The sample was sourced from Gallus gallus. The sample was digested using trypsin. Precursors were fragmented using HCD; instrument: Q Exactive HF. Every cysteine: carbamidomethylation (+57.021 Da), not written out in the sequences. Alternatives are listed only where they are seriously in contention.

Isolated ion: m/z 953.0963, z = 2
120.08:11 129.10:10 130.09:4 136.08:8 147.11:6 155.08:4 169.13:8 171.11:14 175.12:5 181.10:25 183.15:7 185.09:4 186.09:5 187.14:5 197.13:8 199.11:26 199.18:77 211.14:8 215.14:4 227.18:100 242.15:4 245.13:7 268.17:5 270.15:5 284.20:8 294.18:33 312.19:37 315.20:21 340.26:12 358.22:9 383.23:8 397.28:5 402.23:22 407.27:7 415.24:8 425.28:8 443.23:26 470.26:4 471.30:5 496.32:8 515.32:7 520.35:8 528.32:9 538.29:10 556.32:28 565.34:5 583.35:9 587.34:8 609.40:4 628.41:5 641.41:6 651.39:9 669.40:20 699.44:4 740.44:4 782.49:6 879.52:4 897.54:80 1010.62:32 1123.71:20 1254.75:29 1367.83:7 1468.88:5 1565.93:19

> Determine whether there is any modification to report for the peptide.
No reportable modification.

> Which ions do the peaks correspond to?
- y1 +K, 147.11
- y3 +PA, 315.20
- y4 +S, 402.23
- y5 +L, 515.32
- y6 +L, 628.41
- y7 +A, 699.44
- y9 +PT, 897.54
- y10 +L, 1010.62
- y11 +L, 1123.71
- y12 +M, 1254.75
- y13 +I, 1367.83
- y14 +T, 1468.88
- y15 +P, 1565.93
- b2 +II, 227.18
- b3 +L, 340.26
- b7, 782.49
- y1-H2O, 129.10
- y1-NH3, 130.09
- b5-H2O, 520.35
- a2, 199.18
- internal-PT-CO, 171.11
- internal-PT-H2O, 181.10
- internal-LP-CO, 183.15
- internal-SP, 185.09
- internal-TI-CO, 187.14
- internal-TI-H2O, 197.13
- internal-PT, 199.11
- internal-LP, 211.14
- internal-TI, 215.14
- internal-IM, 245.13
- internal-PTA, 270.15
- internal-LPT-H2O, 294.18
- internal-LPT, 312.19
- internal-IML, 358.22
- internal-LPTA, 383.23
- internal-PTIM, 443.23
- internal-IMLL, 471.30
- internal-PTALL, 496.32
- internal-PTIML, 556.32
- internal-PTALLS, 583.35
- internal-PTIMLL, 669.40

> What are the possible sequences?
IILPTIMLLPTALLSPAK (99%)

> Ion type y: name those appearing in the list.
y1, y3, y4, y5, y6, y7, y9, y10, y11, y12, y13, y14 and y15.

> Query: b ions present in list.
b2, b3 and b7.

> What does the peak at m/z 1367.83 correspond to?
The ion observed at m/z 1367.83 is y13. It represents the last 13 residues (IMLLPTALLSPAK), charge 1+.